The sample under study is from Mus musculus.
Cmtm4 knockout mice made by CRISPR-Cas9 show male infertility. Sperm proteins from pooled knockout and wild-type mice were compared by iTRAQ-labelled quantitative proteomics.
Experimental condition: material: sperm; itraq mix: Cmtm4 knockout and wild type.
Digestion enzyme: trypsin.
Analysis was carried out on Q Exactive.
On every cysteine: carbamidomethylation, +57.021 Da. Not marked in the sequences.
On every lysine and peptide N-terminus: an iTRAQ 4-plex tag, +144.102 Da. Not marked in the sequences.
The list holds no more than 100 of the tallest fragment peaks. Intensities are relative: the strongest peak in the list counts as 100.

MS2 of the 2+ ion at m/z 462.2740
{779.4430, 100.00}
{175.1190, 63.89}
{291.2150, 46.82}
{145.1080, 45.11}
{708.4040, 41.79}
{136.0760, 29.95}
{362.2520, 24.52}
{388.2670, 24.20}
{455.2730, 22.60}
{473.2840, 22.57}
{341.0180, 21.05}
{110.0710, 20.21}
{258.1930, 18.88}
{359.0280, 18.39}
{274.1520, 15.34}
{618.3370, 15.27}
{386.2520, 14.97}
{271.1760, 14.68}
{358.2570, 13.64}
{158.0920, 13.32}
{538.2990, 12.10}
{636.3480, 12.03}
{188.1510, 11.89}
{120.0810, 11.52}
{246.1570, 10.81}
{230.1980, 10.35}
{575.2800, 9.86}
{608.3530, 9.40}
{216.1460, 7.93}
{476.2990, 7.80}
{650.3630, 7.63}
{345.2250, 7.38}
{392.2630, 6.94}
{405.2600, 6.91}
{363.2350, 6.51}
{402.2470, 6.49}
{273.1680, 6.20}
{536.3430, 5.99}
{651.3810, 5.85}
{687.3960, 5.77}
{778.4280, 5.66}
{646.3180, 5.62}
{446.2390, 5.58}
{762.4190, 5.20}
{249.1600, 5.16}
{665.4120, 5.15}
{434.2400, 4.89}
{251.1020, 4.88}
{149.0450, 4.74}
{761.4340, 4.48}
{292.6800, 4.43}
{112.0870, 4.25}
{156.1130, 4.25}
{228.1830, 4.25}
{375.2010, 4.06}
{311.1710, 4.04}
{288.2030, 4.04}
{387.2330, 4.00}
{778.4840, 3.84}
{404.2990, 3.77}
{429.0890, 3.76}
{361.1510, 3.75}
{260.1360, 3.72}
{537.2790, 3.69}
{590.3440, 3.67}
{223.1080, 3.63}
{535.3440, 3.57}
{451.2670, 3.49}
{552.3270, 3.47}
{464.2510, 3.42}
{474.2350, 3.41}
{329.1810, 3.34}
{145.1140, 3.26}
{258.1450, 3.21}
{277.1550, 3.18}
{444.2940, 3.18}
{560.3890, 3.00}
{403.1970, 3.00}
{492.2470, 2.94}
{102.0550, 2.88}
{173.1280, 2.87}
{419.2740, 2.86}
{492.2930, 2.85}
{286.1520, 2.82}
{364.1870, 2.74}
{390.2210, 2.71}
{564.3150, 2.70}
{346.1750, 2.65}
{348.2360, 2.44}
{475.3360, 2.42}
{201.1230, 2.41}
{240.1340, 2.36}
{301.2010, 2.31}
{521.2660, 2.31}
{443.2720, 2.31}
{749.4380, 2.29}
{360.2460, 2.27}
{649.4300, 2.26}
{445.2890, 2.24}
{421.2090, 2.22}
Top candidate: AGLSYIR
Certainty: 0.99
Modified residues: only the fixed ones
Theoretical neutral mass: 922.5358 Da
Explained intensity: 41%
Bonds covered: 6 of 6
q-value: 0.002
Protein: ATP synthase F(1) complex subunit epsilon, mitochondrial (Atp5f1e, P56382)
Species: Mus musculus
Neutral mass: 922.533 Da
Peptide ends: one end was not made by the enzyme
Annotated peaks: {"y1": 175.1190, "cleaved tag": 145.1080, "y6": 708.4040, "Imm-Y": 136.0760, "b4-H2O": 455.2730, "b4": 473.2840, "b5-H2O": 618.3370, "b3": 386.2520, "y2-NH3": 271.1760, "a3": 358.2570, "y1-NH3": 158.0920, "y4": 538.2990, "b5": 636.3480, "a1": 188.1510, "a5": 608.3530, "b1": 216.1460, "b2": 273.1680, "y5": 651.3810, "y3-NH3": 434.2400, "Imm-R-NH3": 112.0870, "y2": 288.2030, "y3": 451.2670, "int(GLS)": 258.1450, "int(LSY)": 364.1870, "int(LSY-H2O)": 346.1750, "int(GLS-H2O)": 240.1340, "b6": 749.4380, "a4": 445.2890, "int(GLSY)": 421.2090}